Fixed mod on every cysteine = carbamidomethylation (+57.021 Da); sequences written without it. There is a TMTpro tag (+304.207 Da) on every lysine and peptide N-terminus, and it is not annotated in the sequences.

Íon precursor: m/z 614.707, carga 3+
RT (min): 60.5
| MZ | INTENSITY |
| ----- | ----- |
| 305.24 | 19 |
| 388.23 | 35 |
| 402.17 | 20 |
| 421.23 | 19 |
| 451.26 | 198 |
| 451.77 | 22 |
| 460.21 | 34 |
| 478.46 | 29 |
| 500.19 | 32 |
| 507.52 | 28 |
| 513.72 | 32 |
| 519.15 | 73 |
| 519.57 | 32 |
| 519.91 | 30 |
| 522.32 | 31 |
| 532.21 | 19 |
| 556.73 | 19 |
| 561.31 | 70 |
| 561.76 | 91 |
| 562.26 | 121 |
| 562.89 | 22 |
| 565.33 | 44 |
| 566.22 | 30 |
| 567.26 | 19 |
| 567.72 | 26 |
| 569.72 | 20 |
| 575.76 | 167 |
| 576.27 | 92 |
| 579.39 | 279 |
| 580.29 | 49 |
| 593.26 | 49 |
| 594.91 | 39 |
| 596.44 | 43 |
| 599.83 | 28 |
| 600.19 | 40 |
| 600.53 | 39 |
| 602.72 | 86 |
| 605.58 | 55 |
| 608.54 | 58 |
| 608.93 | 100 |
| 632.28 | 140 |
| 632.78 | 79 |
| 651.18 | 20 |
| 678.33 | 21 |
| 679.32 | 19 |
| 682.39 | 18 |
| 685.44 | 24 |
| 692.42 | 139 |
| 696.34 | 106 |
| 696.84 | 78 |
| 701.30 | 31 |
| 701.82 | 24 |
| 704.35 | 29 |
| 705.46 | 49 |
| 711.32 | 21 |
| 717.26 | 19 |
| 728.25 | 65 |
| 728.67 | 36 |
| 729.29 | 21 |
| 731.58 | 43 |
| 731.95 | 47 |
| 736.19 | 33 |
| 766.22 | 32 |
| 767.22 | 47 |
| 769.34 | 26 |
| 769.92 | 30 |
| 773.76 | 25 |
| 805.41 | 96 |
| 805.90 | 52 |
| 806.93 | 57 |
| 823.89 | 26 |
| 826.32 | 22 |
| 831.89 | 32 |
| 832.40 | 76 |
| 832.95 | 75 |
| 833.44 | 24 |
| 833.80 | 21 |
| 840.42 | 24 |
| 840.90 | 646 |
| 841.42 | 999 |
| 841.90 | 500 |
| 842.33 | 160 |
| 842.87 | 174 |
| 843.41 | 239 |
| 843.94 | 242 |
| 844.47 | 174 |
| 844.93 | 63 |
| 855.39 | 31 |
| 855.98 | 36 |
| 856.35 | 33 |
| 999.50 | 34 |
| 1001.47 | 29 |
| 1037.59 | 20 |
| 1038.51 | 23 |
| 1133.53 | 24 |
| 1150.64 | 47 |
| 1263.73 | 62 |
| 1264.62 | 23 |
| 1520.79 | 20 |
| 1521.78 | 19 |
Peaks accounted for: y2 at 579.39, y1 at 451.26, b7^2 at 575.76, b8^2 at 632.28, y3 at 692.42, y2-NH3 at 562.26, b9^2 at 696.34, precursor-H2O^3 at 608.93, y4 at 805.41, b8 at 1263.73, y2 13C at 580.29, b7 at 1150.64, a2 at 596.44, y5^2 at 460.21, b8 13C at 1264.62, b6 at 1037.59
Candidates, best first:
  YRELGNIIQK | 99%
PTMs: only the fixed ones | Molecular formula: C71[13C]14H142N18[15N]4O22 | Calculated mass: 1841.1020 Da | Explained intensity: 21% | Cleavages seen: 5 of 9 | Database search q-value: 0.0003 | Protein: Methionine aminopeptidase 1 (METAP1, P53582) | Protein positions: 269-278 | Species: Homo sapiens | Observed mass: 1841.099 Da | Order not shown by the fragments: Y1-G5

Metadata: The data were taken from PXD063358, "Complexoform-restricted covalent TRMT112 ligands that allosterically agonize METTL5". The sample was prepared from Homo sapiens. Chemical proteomic (activity-based protein profiling) study of bicyclopyrrolidine acrylamide stereoprobes to find proteins they engage stereoselectively in human cancer cells, leading to a TRMT112 ligand that acts only in the METTL5 complex. These runs are fractions of one TMT multiplex from protein-directed ABPP in Ramos cells pretreated with non-alkyne competitors or DMSO and then with stereomatched alkyne probes. Conditions of this sample: strain: Ramos; material: cells; extract: streptavidin enrichment of probe-labelled proteins (protein-directed ABPP); method: TMT multiplex, MS3, Orbitrap; multiplexed conditions: DMSO or competitors FWG-1A, FWG-1B, FWG-2A, FWG-2B (50 µM, 3 h) followed by alkyne probes FWG-3A, FWG-3B, FWG-4A, FWG-4B (10 µM, 1 h); fraction: 09. The peptides result from digestion with trypsin. These are CID spectra. MS2 resolution: low (0.5 m/z tolerance).